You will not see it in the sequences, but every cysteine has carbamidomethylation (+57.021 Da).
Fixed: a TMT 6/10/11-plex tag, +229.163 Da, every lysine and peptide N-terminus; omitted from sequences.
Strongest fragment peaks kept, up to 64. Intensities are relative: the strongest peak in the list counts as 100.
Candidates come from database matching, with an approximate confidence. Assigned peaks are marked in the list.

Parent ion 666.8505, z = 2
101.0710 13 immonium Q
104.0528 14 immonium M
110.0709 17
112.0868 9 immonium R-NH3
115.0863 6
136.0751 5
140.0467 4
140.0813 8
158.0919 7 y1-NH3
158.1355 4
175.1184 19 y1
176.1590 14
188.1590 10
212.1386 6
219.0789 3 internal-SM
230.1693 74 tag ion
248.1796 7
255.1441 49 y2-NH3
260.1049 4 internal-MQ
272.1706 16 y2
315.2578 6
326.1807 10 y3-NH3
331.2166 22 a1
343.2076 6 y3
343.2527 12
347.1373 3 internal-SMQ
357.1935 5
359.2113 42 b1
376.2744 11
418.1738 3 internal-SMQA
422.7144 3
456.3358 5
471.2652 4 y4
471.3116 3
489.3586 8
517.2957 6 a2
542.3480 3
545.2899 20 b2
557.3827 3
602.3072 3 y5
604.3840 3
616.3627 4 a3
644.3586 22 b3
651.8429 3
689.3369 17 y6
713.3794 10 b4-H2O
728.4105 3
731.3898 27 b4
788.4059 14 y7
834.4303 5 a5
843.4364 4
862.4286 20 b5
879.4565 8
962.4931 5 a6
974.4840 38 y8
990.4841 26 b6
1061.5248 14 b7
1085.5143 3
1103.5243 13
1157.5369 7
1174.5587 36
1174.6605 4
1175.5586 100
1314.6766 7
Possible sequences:
1) EWVSMQAPR: 99%
Mods: only the fixed ones
Formula: C56[13C]4H94N15[15N]O16S
Monoisotopic mass: 1331.6859 Da
Bonds covered: 8 of 8
Neutral mass: 1331.686 Da

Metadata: The biological material was derived from Nematostella vectensis. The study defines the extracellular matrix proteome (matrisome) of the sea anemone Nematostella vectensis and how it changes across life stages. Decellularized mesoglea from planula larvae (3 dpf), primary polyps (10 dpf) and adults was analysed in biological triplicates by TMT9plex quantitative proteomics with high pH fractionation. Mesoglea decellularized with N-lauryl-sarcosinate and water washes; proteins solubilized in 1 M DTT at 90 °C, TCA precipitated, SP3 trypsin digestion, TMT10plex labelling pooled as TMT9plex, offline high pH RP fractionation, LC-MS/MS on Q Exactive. The peptides come from proteins digested with trypsin. The mass spectrometer was Q Exactive.